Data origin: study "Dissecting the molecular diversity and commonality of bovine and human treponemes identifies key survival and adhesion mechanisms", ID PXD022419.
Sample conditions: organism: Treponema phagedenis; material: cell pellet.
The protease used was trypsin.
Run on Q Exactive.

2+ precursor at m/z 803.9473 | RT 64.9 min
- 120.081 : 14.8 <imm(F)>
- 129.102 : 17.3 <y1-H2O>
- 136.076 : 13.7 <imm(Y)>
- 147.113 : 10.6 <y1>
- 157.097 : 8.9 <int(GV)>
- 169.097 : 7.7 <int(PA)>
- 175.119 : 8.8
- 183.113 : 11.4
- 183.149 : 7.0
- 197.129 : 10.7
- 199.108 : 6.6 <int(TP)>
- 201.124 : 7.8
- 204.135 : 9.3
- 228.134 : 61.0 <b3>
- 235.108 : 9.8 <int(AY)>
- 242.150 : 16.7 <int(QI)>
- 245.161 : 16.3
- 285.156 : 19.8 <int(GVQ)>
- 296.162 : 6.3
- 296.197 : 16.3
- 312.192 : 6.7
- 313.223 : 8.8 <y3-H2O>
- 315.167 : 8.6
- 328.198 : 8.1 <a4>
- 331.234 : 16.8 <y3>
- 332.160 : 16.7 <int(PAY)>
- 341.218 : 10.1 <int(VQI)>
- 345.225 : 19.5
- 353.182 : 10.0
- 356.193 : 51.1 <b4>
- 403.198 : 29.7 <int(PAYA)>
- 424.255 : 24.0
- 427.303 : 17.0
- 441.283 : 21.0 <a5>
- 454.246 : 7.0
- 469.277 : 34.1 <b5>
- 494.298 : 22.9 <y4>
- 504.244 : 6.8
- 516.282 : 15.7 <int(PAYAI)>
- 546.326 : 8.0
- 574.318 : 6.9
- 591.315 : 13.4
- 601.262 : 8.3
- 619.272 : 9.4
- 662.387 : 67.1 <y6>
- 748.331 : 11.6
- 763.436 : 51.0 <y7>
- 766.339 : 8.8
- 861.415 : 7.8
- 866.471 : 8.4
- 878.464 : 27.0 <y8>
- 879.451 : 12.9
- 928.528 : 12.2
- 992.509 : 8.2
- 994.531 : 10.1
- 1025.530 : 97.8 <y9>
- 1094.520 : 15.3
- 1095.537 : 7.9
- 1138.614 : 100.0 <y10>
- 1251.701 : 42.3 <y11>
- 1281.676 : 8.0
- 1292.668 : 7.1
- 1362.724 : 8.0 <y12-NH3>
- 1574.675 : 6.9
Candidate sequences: {"AGVQIIFDTPAYAIK": 0.99}
PTMs: none
Monoisotopic mass: 1605.8766 Da
Precursor error: +2.1 ppm
Bond coverage: 10 of 14
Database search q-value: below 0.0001